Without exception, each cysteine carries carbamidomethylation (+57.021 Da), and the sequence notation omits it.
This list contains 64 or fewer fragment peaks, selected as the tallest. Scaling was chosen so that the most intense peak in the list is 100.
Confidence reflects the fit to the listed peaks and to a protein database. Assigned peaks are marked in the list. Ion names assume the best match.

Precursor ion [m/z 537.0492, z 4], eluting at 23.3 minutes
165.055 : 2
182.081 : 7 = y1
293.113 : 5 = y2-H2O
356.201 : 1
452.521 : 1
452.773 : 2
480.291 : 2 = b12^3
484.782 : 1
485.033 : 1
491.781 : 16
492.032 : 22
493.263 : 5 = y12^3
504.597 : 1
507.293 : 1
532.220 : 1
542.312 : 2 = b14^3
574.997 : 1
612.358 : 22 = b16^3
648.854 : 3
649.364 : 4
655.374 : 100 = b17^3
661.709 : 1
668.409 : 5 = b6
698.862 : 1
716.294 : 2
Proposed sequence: RLVAIDSKKRRDGEPLEY
Match probability: 0.90
PTMs: none
Monoisotopic mass: 2144.1702 Da
Measured neutral mass: 2144.168 Da
Residues whose order the peaks leave open: R1-D6, S7-D12, G13-E14, P15-L16

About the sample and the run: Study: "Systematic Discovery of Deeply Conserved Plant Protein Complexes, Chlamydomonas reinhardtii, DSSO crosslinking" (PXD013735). Source species: Chlamydomonas reinhardtii. Recorded for this sample: run type: fraction series; strain: UTEX 90; material: whole-cell native extract; treatment: DSSO crosslinking (0.5 mM, 1 hour); extract: size exclusion chromatography fraction of native extract; fraction: SEC fraction 14. Protease: chymotrypsin. Measured on Orbitrap Fusion Lumos (CID).